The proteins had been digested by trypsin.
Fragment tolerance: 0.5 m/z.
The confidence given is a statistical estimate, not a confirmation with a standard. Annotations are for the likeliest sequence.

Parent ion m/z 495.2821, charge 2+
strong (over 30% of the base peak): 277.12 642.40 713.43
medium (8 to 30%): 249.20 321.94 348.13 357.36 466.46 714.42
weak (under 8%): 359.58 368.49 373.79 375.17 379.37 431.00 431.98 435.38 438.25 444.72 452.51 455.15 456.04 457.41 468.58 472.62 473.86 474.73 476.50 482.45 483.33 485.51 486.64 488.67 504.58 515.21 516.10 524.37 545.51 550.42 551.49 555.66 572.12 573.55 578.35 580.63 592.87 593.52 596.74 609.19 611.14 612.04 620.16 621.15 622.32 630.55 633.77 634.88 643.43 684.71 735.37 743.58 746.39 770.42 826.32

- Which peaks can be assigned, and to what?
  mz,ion
642.40,y5+
321.94,y5++
713.43,y6+ +A
357.36,y6++
277.12,b2+ +YL
348.13,b3+ +A
249.20,a2+
643.43,y5+ M+1
714.42,y6+ M+1

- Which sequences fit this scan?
  1) YLAPWLAR: secure